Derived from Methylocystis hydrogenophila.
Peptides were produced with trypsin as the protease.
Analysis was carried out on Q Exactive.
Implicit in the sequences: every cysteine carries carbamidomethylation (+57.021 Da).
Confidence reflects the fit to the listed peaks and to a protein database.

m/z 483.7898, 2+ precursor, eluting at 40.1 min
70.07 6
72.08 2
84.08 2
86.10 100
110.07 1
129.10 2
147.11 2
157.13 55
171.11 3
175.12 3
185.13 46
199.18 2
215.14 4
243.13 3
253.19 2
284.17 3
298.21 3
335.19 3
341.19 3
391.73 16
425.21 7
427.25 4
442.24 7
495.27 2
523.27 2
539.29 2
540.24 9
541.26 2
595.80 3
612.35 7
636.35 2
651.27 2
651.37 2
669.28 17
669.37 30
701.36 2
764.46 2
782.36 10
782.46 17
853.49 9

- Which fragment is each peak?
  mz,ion
147.11,y1
284.17,y2
341.19,y3
442.24,y4
612.35,y6
669.37,y7
335.19,y7^2+
782.46,y8
391.73,y8^2+
853.49,y9
427.25,y9^2+
185.13,b2
298.21,b3
129.10,y1-H2O
425.21,y4-NH3
157.13,a2
171.11,internal-LG
215.14,internal-IT
84.08,imm K-NH3
86.10,imm L/I
110.07,imm H

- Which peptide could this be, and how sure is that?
  LALGGITGHK
Probability correct: 99%

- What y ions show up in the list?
  y1, y2, y3, y4, y6, y7, y8 and y9.

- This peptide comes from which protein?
  Ferredoxin--nitrite reductase (nirA, A0A9W6LSU9, Methylocystis echinoides), residues 259 to 268 (shared; other genes: 2).

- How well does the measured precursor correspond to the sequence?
  Computed m/z 483.7902, giving -0.8 ppm error.

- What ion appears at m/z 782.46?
  You are looking at y8 at m/z 782.46, which corresponds to the last 8 residues (LGGITGHK), charge 1+.